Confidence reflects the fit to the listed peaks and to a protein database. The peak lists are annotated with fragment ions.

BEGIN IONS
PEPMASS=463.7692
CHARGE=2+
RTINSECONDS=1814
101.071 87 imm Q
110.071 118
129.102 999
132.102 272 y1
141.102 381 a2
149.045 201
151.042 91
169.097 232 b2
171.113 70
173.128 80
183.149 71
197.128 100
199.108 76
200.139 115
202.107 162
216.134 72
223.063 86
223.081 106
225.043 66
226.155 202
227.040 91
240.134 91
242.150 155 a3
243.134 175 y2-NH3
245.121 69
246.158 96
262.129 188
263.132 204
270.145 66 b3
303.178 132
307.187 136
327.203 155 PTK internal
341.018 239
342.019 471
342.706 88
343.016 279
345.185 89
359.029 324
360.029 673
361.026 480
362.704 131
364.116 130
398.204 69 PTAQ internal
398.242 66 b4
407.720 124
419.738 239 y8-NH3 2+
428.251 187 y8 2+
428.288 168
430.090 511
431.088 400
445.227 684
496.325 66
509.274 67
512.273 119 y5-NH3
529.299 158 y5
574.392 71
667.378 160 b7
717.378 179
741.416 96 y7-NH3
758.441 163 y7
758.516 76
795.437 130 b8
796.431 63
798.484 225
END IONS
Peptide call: APTKPTAQL, 99%
PTMs: none
Formula: C41H71N11O13
Precursor mass error: +0.6 ppm
Intensity explained: 24%
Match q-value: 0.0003
Source protein: Protein NYNRIN (NYNRIN, Q9P2P1)
Organism: Homo sapiens
Order not shown by the fragments: P5-A7

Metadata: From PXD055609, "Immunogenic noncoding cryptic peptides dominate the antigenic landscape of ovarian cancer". The sample analysed here came from Homo sapiens. The analysis was done without digesting the sample with a protease. Setup: Orbitrap Eclipse, HCD.